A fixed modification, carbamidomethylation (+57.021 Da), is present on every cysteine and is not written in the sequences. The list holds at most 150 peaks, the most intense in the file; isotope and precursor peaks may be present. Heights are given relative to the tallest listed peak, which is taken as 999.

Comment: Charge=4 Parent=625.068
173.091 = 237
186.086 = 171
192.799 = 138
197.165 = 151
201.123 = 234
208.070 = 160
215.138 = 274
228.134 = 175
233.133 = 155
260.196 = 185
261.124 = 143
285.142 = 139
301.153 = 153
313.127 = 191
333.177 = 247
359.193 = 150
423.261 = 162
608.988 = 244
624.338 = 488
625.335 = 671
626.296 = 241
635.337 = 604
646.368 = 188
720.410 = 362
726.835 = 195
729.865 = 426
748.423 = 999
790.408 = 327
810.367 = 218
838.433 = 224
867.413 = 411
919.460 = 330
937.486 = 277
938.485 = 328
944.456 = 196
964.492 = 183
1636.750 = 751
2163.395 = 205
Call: KTEYLIINASDSDKSDFFYLK
Certainty: 90%
Alternatives: nothing close
Formula: C115H173N25O37 | Intensity explained: 31% | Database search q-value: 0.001 | Taxon: Flavobacterium johnsoniae | Observed mass: 2496.243 Da
Peak annotations: 260.20 is y2, 359.19 is b3, 423.26 is y3, 635.34 is b5, 748.42 is b6, 810.37 is y14-17(2+), 919.46 is y7, 1636.75 is y14

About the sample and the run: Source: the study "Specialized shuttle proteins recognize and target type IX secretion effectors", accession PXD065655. Organism(s): Flavobacterium johnsoniae. Sample conditions: strain: CJ1827 (streptomycin-resistant derivative of ATCC 17061); material: cell lysate; medium: Casitone Yeast Extract (CYE); extract: anti-GFP co-immunoprecipitation after DSSO cross-linking. Protein cleavage by trypsin. Measured on Q Exactive Plus. Peaks come from MaxQuant's processed lists, in which most multiply charged fragments are given as 1+.